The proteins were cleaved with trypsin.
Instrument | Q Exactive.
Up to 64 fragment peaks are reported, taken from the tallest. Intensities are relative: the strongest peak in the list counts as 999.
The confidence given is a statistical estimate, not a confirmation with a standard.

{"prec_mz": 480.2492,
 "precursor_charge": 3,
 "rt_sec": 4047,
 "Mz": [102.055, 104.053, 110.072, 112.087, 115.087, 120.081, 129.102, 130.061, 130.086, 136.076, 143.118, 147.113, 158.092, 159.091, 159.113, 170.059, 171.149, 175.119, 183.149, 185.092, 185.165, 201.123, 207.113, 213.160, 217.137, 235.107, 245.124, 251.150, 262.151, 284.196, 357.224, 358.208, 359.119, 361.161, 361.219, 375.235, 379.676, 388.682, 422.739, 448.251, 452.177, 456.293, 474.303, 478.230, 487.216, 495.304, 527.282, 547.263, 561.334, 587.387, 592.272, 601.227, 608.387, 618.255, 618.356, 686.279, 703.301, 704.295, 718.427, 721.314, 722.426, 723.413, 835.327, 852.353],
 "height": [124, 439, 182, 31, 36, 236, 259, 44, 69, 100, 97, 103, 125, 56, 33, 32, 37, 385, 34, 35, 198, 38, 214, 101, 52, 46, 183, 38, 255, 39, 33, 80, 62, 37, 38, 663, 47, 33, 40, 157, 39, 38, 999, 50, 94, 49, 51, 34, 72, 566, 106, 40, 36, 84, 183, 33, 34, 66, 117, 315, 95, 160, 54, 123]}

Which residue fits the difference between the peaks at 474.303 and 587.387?
Taking the difference yields 113.084, in agreement with leucine or isoleucine (L/I), residue mass 113.084.

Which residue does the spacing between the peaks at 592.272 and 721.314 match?
The interval measures 129.042 and matches glutamate (E), residue mass 129.043.

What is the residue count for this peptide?
12 amino acid residues.

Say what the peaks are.
y1 = 175.12, y2 = 262.15, y3 = 375.24, y4 = 474.30, y5 = 587.39, y6 = 718.43, b2 = 235.11, b4 = 478.23, b5 = 592.27, b6 = 721.31, b6^2 = 361.16, b7 = 852.35, y1-NH3 = 158.09, y2-NH3 = 245.12, y3-H2O = 357.22, y3-NH3 = 358.21, y4-H2O = 456.29, b6-H2O = 703.30, b6-NH3 = 704.30, b7-NH3 = 835.33, a2 = 207.11, int(LV-CO) = 185.17, int(LS) = 201.12, int(LV) = 213.16, int(DNE) = 359.12, int(KDNE) = 487.22, imm(E) = 102.06, imm(M) = 104.05, imm(R-NH3) = 112.09, imm(F) = 120.08

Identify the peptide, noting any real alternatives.
SFKDNEMLVLSR, 99%

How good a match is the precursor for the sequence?
The mass error is -2.0 ppm, as the calculated m/z is 480.2501.

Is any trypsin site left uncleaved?
Cleavage did not occur after K3; the total is 1.